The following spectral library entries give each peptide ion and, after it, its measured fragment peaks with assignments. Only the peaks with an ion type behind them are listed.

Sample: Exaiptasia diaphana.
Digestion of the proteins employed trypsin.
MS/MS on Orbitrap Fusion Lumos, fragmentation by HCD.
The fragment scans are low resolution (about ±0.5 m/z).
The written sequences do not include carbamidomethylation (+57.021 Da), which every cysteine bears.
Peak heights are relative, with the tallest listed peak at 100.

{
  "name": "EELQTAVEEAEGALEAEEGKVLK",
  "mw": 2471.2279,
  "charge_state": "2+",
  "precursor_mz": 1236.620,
  "ms2": [[241.1, 20, "b2-H2O"], [242.2, 36, "y2-H2O"], [259.1, 68, "b2"], [354.2, 41, "b3-H2O"], [359.2, 31, "y3"], [372.2, 40, "b3"], [482.2, 22, "b4-H2O"], [487.4, 29, "y4"], [500.3, 36, "b4"], [526.4, 33, "y5-H2O"], [544.4, 63, "y5"], [545.4, 21, "y5 13C"], [583.3, 39, "b5-H2O"], [601.3, 33, "b5"], [654.3, 61, "b6-H2O"], [672.4, 54, "b6"], [673.5, 57, "y6"], [753.3, 33, "b7-H2O"], [771.4, 45, "b7"], [802.5, 39, "y7"], [873.5, 79, "y8"], [874.6, 31, "y8 13C"], [900.4, 33, "b8"], [987.3, 29, "y19²⁺"], [1002.6, 61, "y9"], [1003.6, 30, "y9 13C"], [1029.5, 21, "b9"], [1097.6, 25, "y10-H2O"], [1115.7, 56, "y10"], [1116.6, 20, "y10 13C"], [1186.7, 30, "y11"], [1228.0, 29, "parent-H2O²⁺"], [1243.7, 100, "y12"], [1244.8, 38, "y12 13C"], [1372.8, 66, "y13"], [1373.8, 27, "y13 13C"], [1443.8, 67, "y14"], [1444.7, 33, "y14 13C"], [1572.8, 21, "y15"], [1701.9, 22, "y16"]]
}
Certainty: confident, 99%

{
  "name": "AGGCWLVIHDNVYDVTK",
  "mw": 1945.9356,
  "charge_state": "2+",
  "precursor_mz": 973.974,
  "ms2": [[129.2, 50, "b2"], [136.1, 24, "imm Y"], [147.0, 36, "y1"], [159.1, 19, "imm W"], [230.2, 18, "y2-H2O"], [248.2, 57, "y2"], [318.2, 21, "a4"], [346.1, 25, "b4"], [347.2, 39, "y3"], [462.3, 28, "y4"], [504.3, 33, "a5"], [532.3, 31, "b5"], [617.4, 39, "a6"], [625.4, 30, "y5"], [645.4, 50, "b6"], [646.3, 21, "b6 13C"], [716.4, 21, "a7"], [744.4, 55, "b7"], [745.2, 16, "b7 13C"], [801.6, 17, "y13²⁺"], [838.5, 33, "y7"], [857.5, 43, "b8"], [953.5, 41, "y8"], [954.5, 19, "y8 13C"], [1090.6, 94, "y9"], [1091.6, 44, "y9 13C"], [1203.6, 100, "y10"], [1204.6, 42, "y10 13C"], [1223.6, 20, "b11"], [1302.7, 40, "y11"], [1303.7, 24, "y11 13C"], [1322.6, 18, "b12"], [1415.8, 22, "y12"], [1416.9, 16, "y12 13C"]]
}
Certainty: confident, 99%

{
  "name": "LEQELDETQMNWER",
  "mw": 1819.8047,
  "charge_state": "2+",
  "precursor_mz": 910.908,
  "ms2": [[175.1, 47, "y1"], [215.2, 39, "a2"], [243.2, 46, "b2"], [286.2, 24, "y2-H2O"], [304.2, 18, "y2"], [354.2, 20, "b3-NH3"], [371.2, 37, "b3"], [473.3, 15, "y3-NH3"], [490.3, 22, "y3"], [500.3, 23, "b4"], [604.4, 31, "y4"], [735.4, 36, "y5"], [863.4, 35, "y6"], [864.4, 15, "y6 13C"], [964.5, 69, "y7"], [965.5, 29, "y7 13C"], [1075.5, 18, "y8-H2O"], [1093.5, 60, "y8"], [1094.5, 32, "y8 13C"], [1208.6, 100, "y9"], [1209.6, 52, "y9 13C"], [1321.6, 52, "y10"], [1322.7, 31, "y10 13C"], [1450.7, 23, "y11"], [1451.7, 16, "y11 13C"]]
}
Certainty: confident, 99%

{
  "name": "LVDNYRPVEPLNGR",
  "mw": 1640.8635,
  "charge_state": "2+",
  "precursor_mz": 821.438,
  "ms2": [[136.1, 9, "imm Y"], [158.1, 6, "y1-NH3"], [175.1, 15, "y1"], [185.2, 18, "a2"], [213.1, 14, "b2"], [232.1, 10, "y2"], [329.2, 9, "y3-NH3"], [346.2, 6, "y3"], [539.4, 10, "y5-NH3"], [556.4, 45, "y5"], [557.3, 10, "y5 13C"], [658.1, 100, "y11²⁺"], [685.4, 10, "y6"], [715.6, 26, "y12²⁺"], [733.5, 6, "a6"], [761.5, 16, "b6"], [762.4, 9, "b6 13C"], [784.5, 6, "y7"], [812.7, 34, "parent-H2O²⁺"], [864.5, 6, "y8-NH3"], [881.6, 62, "y8"], [882.6, 20, "y8 13C"], [929.5, 7, "a8"], [957.5, 6, "b8"], [1020.6, 12, "y9-NH3"], [1058.6, 12, "a9"], [1086.6, 34, "b9"], [1087.6, 19, "b9 13C"]]
}
Certainty: confident, 99%

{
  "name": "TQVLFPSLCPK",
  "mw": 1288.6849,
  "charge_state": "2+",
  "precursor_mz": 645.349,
  "ms2": [[120.2, 30, "imm F"], [129.2, 33, "y1-H2O"], [130.1, 43, "y1-NH3"], [147.2, 17, "y1"], [213.2, 21, "b2-NH3"], [227.1, 17, "y2-NH3"], [230.2, 100, "b2"], [244.2, 28, "y2"], [329.2, 55, "b3"], [404.2, 51, "y3"], [442.3, 19, "b4"], [604.4, 17, "y5"], [701.4, 94, "y6"], [702.5, 31, "y6 13C"], [848.4, 55, "y7"], [849.4, 27, "y7 13C"], [961.6, 39, "y8"], [962.6, 23, "y8 13C"], [1060.7, 45, "y9"], [1061.7, 22, "y9 13C"]]
}
Certainty: confident, 99%